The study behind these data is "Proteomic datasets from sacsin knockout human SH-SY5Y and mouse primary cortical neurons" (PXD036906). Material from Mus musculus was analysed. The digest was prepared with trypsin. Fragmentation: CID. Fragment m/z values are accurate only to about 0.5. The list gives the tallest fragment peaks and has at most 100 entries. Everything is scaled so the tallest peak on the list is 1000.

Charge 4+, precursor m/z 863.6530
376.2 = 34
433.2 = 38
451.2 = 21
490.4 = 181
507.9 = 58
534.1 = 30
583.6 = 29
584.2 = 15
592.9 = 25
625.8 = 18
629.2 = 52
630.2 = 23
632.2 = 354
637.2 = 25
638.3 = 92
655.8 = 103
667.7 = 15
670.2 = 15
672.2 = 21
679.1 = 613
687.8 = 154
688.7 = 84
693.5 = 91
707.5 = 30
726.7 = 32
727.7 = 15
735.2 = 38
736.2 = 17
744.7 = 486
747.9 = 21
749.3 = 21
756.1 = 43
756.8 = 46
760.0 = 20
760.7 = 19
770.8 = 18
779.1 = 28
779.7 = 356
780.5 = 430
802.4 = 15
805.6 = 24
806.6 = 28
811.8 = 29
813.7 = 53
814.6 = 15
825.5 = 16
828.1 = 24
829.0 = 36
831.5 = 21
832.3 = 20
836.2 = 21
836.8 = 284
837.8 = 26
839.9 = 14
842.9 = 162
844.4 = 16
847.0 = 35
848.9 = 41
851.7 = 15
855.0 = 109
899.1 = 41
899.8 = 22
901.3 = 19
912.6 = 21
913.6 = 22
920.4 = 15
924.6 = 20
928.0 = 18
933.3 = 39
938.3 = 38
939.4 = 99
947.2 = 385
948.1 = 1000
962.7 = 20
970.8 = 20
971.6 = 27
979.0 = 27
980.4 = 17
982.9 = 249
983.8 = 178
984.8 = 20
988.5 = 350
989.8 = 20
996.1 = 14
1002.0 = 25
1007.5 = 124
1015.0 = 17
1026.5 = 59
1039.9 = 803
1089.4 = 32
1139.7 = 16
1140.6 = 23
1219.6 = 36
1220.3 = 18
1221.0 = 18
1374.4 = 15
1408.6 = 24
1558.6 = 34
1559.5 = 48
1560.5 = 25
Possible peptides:
#1 (+229.16)-NPC(+57.02)AN(+0.98)GGLC(+57.02)TVLAPGEVGC(+57.02)DC(+57.02)SHTGFGGK(+229.16) (fairly confident, 90%)
Precursor mass error: -0.0 ppm; Bonds covered: 10 of 28; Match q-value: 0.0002; Observed mass: 3450.583 Da; Residues the ladder does not order: N1-A4, N5-L8, C9-T10, G15-F26
Assignments: [(376.2, "y1+"), (433.2, "y2+"), (490.4, "y3+"), (632.2, "y16+++"), (638.3, "b10++"), (655.8, "y17+++"), (672.2, "b4+"), (687.8, "b11++ or y18-NH3+++"), (693.5, "y18+++"), (744.7, "b12++"), (899.1, "y15++"), (947.2, "y16++"), (982.9, "y17++"), (1039.9, "y18++"), (1219.6, "y21++")]